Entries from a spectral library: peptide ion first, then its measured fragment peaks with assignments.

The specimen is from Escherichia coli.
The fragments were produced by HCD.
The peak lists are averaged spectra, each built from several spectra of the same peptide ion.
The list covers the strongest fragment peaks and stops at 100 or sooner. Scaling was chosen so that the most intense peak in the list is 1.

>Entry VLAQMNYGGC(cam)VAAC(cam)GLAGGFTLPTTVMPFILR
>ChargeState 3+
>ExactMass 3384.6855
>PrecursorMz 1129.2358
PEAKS
101.07 : 0.013 <imm. Q>,
120.08 : 0.079 <imm. F>,
129.10 : 0.014,
130.52 : 0.039,
130.63 : 0.023,
133.04 : 0.037 <imm. C(cam)>,
136.08 : 0.014 <imm. Y>,
143.08 : 0.012 <int. AA>,
175.12 : 0.064 <y1>,
181.10 : 0.014 <int. PT-H2O>,
185.17 : 0.034 <a2>,
198.09 : 0.020,
199.11 : 0.026 <int. PT>,
200.10 : 0.032 <int. AQ>,
211.14 : 0.012 <int. LP>,
212.10 : 0.013,
213.16 : 0.057 <b2>,
231.11 : 0.026 <int. VM>,
245.13 : 0.019 <int. PF>,
249.12 : 0.013 <int. FT>,
264.14 : 0.016,
269.12 : 0.023,
282.15 : 0.039 <int. PTT-H2O>,
284.20 : 0.023 <b3>,
288.13 : 0.028 <int. GFT-H2O>,
288.20 : 0.039 <y2>,
289.10 : 0.030 <int. AC(cam)G>,
300.16 : 0.017 <int. PTT>,
303.15 : 0.016,
305.16 : 0.013,
306.15 : 0.015 <int. GFT>,
311.17 : 0.014,
313.19 : 0.024 <int. LAQ>,
345.16 : 0.045,
358.21 : 0.015 <int. PFI>,
360.13 : 0.014 <int. AAC(cam)G>,
363.17 : 0.019 <int. GGFT>,
371.17 : 0.012,
374.19 : 0.015,
381.21 : 0.020,
382.21 : 0.013,
399.23 : 0.027 <int. PTTV>,
401.29 : 0.012 <y3>,
412.26 : 0.035 <b4>,
416.19 : 0.025,
434.20 : 0.014,
445.22 : 0.016,
458.24 : 0.018,
529.28 : 0.021,
543.30 : 0.030 <b5>,
544.26 : 0.015,
547.74 : 0.018,
551.77 : 0.040,
587.84 : 0.041 <y10++>,
597.28 : 0.046,
628.38 : 0.024 <y5-NH3>,
632.80 : 0.100,
640.31 : 0.021 <b6-NH3>,
645.41 : 0.188 <y5>,
657.34 : 0.032 <b6>,
668.31 : 0.053,
702.83 : 0.016,
731.34 : 0.036,
746.33 : 0.019,
775.38 : 0.012,
776.45 : 0.146 <y6>,
776.84 : 0.016,
803.38 : 0.030 <b7-NH3>,
817.37 : 0.016,
820.40 : 0.056 <b7>,
875.52 : 0.062 <y7>,
877.42 : 0.017 <b8>,
934.45 : 0.018 <b9>,
976.57 : 0.063 <y8>,
1003.47 : 0.022,
1077.46 : 0.019 <b10-NH3>,
1077.61 : 0.047 <y9>,
1094.48 : 0.052 <b10>,
1102.54 : 0.017,
1156.66 : 0.024 <y10-H2O>,
1174.67 : 1.000 <y10>,
1176.52 : 0.016 <b11-NH3>,
1193.55 : 0.048 <b11>,
1247.56 : 0.017 <b12-NH3>,
1264.58 : 0.045 <b12>,
1287.75 : 0.122 <y11>,
1335.62 : 0.038 <b13>,
1388.80 : 0.151 <y12>,
1535.87 : 0.037 <y13>,
1552.67 : 0.020 <b15>,
1592.89 : 0.043 <y14>,
1649.91 : 0.105 <y15>,
1720.95 : 0.046 <y16>
ID confidence: almost certain, 99%

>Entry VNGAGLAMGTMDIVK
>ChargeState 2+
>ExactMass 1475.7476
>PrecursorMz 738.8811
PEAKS
103.02 : 0.123,
104.05 : 0.212 <imm. M>,
110.07 : 0.248,
116.98 : 0.124,
120.08 : 0.819,
127.09 : 0.090,
129.10 : 0.713 <y1-H2O>,
130.09 : 0.256 <y1-NH3>,
134.99 : 0.989,
136.08 : 0.929,
136.99 : 0.162,
141.07 : 0.050,
141.10 : 0.087,
143.12 : 0.216,
147.11 : 0.569 <y1>,
155.08 : 0.101,
157.13 : 0.240,
159.08 : 0.130,
159.09 : 0.176,
166.96 : 0.467,
169.06 : 0.140,
169.10 : 0.254,
169.13 : 0.416,
171.11 : 0.268,
172.07 : 0.291,
173.09 : 0.129,
173.13 : 0.243,
175.12 : 0.541,
183.15 : 0.344,
185.13 : 0.327,
185.16 : 0.167,
186.09 : 1.000 <int. GAG>,
186.12 : 0.184 <a2>,
187.11 : 0.281,
187.14 : 0.124,
197.09 : 0.171 <b2-NH3>,
197.13 : 0.367,
199.18 : 0.698,
200.10 : 0.210,
200.14 : 0.533,
201.12 : 0.293,
204.13 : 0.158,
207.99 : 0.110,
211.14 : 0.362,
212.10 : 0.145,
213.16 : 0.156,
214.12 : 0.567 <b2>,
215.14 : 0.329,
217.08 : 0.194,
217.13 : 0.128,
226.08 : 0.109,
226.12 : 0.389,
227.18 : 0.389,
228.13 : 0.340,
229.12 : 0.148,
229.15 : 0.132 <y2-NH3>,
240.13 : 0.089,
243.11 : 0.244 <int. NGA>,
244.13 : 0.168,
246.18 : 0.285 <y2>,
249.16 : 0.164,
271.14 : 0.874 <b3>,
271.17 : 0.126,
283.10 : 0.147,
285.16 : 0.365,
297.16 : 0.339,
299.17 : 0.258 <int. GAGL>,
300.13 : 0.201 <int. NGAG>,
314.17 : 0.225,
354.18 : 0.242,
359.26 : 0.192 <y3>,
368.19 : 0.331,
396.19 : 0.194,
405.14 : 0.143 <int. GTMD>,
442.76 : 0.078,
474.29 : 0.188 <y4>,
511.33 : 0.420,
588.30 : 0.326,
599.31 : 0.557,
605.33 : 0.158 <y5>,
642.30 : 0.121,
763.40 : 0.596 <y7>,
815.41 : 0.180,
894.44 : 0.595 <y8>,
965.48 : 0.875 <y9>,
1135.58 : 0.463 <y11>,
1263.64 : 0.233 <y13>
ID confidence: almost certain, 99%

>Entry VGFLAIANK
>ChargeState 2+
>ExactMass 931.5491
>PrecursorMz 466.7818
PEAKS
101.07 : 0.018,
102.06 : 0.026,
110.07 : 0.098,
120.08 : 1.000 <imm. F>,
129.10 : 0.312 <a2>,
130.09 : 0.068 <y1-NH3>,
136.08 : 0.113,
141.07 : 0.040,
143.12 : 0.040,
147.11 : 0.142 <y1>,
157.10 : 0.150 <b2>,
157.13 : 0.092,
158.09 : 0.018 <int. AN-CO>,
159.08 : 0.044,
169.06 : 0.017,
171.11 : 0.021,
173.13 : 0.049,
175.12 : 0.071,
177.10 : 0.064 <int. GF-CO>,
183.11 : 0.036,
183.15 : 0.019,
185.16 : 0.034,
186.09 : 0.029 <int. AN>,
187.07 : 0.055,
197.13 : 0.023,
201.12 : 0.064,
205.10 : 0.065 <int. GF>,
209.09 : 0.024,
211.14 : 0.015,
213.16 : 0.016,
219.11 : 0.026,
225.16 : 0.010,
226.12 : 0.075,
228.13 : 0.016,
233.16 : 0.141,
237.12 : 0.026,
243.15 : 0.023 <y2-H2O>,
244.13 : 0.074 <y2-NH3>,
256.17 : 0.040 <int. AIA>,
259.14 : 0.040,
261.16 : 0.286 <y2>,
273.16 : 0.020,
287.18 : 0.013,
297.16 : 0.044,
298.21 : 0.043 <int. LAI>,
299.17 : 0.023 <int. IAN>,
304.17 : 0.109 <b3>,
315.17 : 0.045 <y3-NH3>,
318.18 : 0.184 <int. GFL>,
332.19 : 0.345 <y3>,
361.22 : 0.032,
369.25 : 0.018 <int. LAIA>,
370.21 : 0.020 <int. AIAN>,
371.19 : 0.013,
389.22 : 0.156 <int. GFLA>,
428.25 : 0.014 <y4-NH3>,
445.28 : 0.147 <y4>,
460.25 : 0.031,
474.31 : 0.018,
499.29 : 0.016 <y5-NH3>,
502.30 : 0.025,
516.31 : 0.275 <y5>,
573.34 : 0.012,
629.40 : 0.124 <y6>,
776.47 : 0.029 <y7>,
833.49 : 0.083 <y8>
ID confidence: almost certain, 99%

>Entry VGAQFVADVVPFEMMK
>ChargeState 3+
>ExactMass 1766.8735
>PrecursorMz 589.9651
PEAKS
127.09 : 0.105,
129.07 : 0.066,
129.10 : 0.239 <a2>,
130.07 : 0.104,
130.09 : 0.120 <y1-NH3>,
133.09 : 0.119,
136.08 : 0.276,
141.10 : 0.048,
143.12 : 0.241,
147.08 : 0.067,
147.11 : 0.223 <y1>,
155.08 : 0.163,
157.13 : 0.062,
159.09 : 0.056,
166.06 : 0.198,
167.08 : 0.046,
169.13 : 0.117,
171.11 : 0.099,
171.15 : 0.086,
173.13 : 0.062,
175.12 : 0.354,
183.15 : 0.264,
185.09 : 0.050,
185.13 : 0.080,
185.16 : 0.042,
187.07 : 0.213,
187.11 : 0.080,
197.13 : 0.152,
199.18 : 0.083,
200.10 : 0.046,
200.14 : 0.072 <a3>,
201.12 : 0.110,
203.10 : 0.117,
203.12 : 0.123,
207.12 : 0.158,
211.14 : 0.212,
215.10 : 0.059,
215.14 : 0.618,
217.13 : 0.295,
226.12 : 0.077,
227.10 : 0.065,
227.18 : 0.043,
228.13 : 0.081 <b3>,
229.12 : 0.052,
229.15 : 0.525,
230.11 : 0.167,
235.12 : 0.797,
243.13 : 0.124,
244.13 : 0.257,
245.13 : 0.273,
247.14 : 0.069,
257.12 : 0.076 <int. GAQ>,
263.14 : 0.084,
277.12 : 0.078,
278.15 : 0.107 <y2>,
294.18 : 0.140,
326.21 : 0.170,
345.18 : 0.044,
347.17 : 0.068 <int. AQF>,
356.19 : 0.100 <b4>,
365.22 : 0.101,
374.17 : 0.491 <int. PFE>,
391.68 : 0.273 <y6++>,
404.19 : 0.058 <int. GAQF>,
408.16 : 0.084 <int. FEM>,
409.19 : 0.155 <y3>,
415.20 : 0.045,
428.21 : 0.084,
447.26 : 0.217,
455.76 : 0.194,
456.26 : 0.251,
458.24 : 0.077,
475.26 : 0.073 <a5>,
477.22 : 0.107,
495.78 : 0.489,
503.26 : 0.215 <b5>,
504.28 : 0.392,
504.79 : 0.535,
505.21 : 0.290 <int. PFEM>,
538.24 : 0.123 <y4>,
559.32 : 0.152,
560.25 : 0.102,
574.31 : 0.093,
602.33 : 0.161 <b6>,
604.31 : 0.080,
619.28 : 0.386,
636.25 : 0.083 <int. PFEMM>,
646.31 : 0.085,
654.82 : 0.355,
672.41 : 0.216,
685.30 : 0.161 <y5>,
689.34 : 0.206,
770.38 : 0.065 <b8-H2O>,
771.37 : 0.075 <b8-NH3>,
773.45 : 0.655,
782.36 : 1.000 <y6>,
788.40 : 0.409 <b8>,
849.41 : 0.211,
881.43 : 0.064 <y7>,
887.47 : 0.100 <b9>
ID confidence: almost certain, 99%